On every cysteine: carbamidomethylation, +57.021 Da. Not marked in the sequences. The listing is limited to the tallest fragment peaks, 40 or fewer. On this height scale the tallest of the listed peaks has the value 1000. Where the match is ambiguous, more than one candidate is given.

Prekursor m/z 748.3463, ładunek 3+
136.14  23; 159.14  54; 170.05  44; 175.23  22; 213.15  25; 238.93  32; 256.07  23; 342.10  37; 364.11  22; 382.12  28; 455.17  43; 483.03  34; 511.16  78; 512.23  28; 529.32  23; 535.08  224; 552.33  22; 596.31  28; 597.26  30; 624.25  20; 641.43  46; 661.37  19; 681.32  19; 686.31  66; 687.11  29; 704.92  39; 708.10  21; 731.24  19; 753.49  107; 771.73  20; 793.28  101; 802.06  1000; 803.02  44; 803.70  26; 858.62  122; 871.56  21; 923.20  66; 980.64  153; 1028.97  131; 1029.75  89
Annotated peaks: 175.23 [y(1)]; 256.07 [a(2)]; 535.08 [y(18)^3+]; 641.43 [b(5)]; 704.92 [y(16)^2+]; 753.49 [y(17)^2+]; 793.28 [y(18)-H2O^2+ or y(18)-NH3^2+]; 802.06 [y(18)^2+]; 858.62 [y(19)^2+]; 923.20 [y(20)^2+]; 980.64 [y(21)^2+]; 1028.97 [y(22)^2+]
Shortlist:
1. WPDELPPSGGDRFGGGGSAGGNR, fairly high
Chemical formula: C95H139N31O33 | Monoisotopic mass: 2242.0152 Da | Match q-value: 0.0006 | Order not shown by the fragments: S8-N22

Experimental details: The sample derives from Methylorubrum extorquens PA1. Proteins were cut into peptides with trypsin. Fragmentation was carried out by HCD, with Orbitrap Fusion as the instrument. Fragment masses are of low resolution, good to about 0.5 m/z.